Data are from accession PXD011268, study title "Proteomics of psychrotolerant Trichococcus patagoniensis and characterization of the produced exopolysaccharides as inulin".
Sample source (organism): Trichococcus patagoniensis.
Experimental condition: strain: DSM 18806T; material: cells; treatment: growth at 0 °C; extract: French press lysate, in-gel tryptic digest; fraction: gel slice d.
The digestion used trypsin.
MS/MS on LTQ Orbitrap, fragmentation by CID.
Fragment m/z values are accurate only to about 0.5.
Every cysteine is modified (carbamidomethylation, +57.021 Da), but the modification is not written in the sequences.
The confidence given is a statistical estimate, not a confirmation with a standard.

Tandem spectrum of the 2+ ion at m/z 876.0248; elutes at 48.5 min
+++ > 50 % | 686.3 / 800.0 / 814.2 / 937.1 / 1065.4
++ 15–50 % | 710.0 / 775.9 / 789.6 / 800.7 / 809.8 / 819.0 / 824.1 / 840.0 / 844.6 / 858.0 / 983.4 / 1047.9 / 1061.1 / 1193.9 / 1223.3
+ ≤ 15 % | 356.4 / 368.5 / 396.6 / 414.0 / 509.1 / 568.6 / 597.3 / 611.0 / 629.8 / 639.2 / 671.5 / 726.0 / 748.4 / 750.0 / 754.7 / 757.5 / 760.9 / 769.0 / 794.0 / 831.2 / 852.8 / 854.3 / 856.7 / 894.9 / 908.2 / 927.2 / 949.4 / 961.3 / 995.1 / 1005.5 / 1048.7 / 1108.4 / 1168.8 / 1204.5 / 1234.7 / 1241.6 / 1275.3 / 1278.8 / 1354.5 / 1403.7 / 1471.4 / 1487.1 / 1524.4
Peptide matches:
1. ILGIIEANLKPLQTLD, 99%
Molecular formula: C80H139N19O24
Theoretical neutral mass: 1750.0240 Da
Error: +6.3 ppm
Matched intensity: 41%
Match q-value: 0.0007
Source protein: Cytidylate kinase (cmk, A0A2T5ILL2)
Position in protein: 215-230
Observed mass: 1750.035 Da
Residues whose order the peaks leave open: G3-I4, P11-L12, T14-D16
Interpreted peaks: 611.0 is a6; 639.2 is b6; 686.3 is y6; 710.0 is b7; 814.2 is y7; 819.0 is y15++; 824.1 is b8; 927.2 is y8; 937.1 is b9; 1065.4 is b10; 1223.3 is y11-H2O; 1241.6 is y11; 1275.3 is b12; 1354.5 is y12; 1403.7 is b13; 1524.4 is y14